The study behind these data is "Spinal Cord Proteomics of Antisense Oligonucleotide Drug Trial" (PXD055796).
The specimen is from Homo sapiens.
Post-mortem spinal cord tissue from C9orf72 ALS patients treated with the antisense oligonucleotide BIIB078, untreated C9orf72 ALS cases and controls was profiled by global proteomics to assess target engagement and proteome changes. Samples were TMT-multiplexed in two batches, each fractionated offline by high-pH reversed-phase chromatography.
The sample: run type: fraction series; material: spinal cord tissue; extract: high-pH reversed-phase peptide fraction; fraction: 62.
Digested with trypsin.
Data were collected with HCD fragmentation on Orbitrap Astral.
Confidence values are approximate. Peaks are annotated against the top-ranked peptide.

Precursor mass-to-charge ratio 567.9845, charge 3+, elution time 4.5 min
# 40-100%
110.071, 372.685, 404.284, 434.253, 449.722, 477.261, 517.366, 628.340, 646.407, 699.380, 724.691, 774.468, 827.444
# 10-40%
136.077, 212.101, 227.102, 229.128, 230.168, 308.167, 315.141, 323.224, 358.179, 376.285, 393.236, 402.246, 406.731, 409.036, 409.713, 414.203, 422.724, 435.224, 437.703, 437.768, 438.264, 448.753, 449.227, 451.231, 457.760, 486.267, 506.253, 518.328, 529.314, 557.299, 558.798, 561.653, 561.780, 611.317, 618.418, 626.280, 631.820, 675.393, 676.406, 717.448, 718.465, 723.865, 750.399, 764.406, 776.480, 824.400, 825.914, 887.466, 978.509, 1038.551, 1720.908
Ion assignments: 402.246 -> y4; 628.340 -> y6; 699.380 -> y7; 827.444 -> y8; 404.284 -> b1; 517.366 -> b2; 646.407 -> b3; 717.448 -> b4; 774.468 -> b5; 229.128 -> y2-NH3; 611.317 -> y6-NH3; 376.285 -> a1; 618.418 -> a3
Best hit: [TMTpro]-VLEAGTQAPEGVAR (very strong)
Elemental formula: C67[13C]7H125N19[15N]2O24 | Monoisotopic mass: 1700.9382 Da | Precursor error: -3.8 ppm | Cleavages seen: 9 of 13 | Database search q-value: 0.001 | From protein: CDK5 regulatory subunit-associated protein 3 (CDK5RAP3, Q96JB5) | Peptide ends: one end was not made by the enzyme | Order taken from the database: P9-E10, G11-R14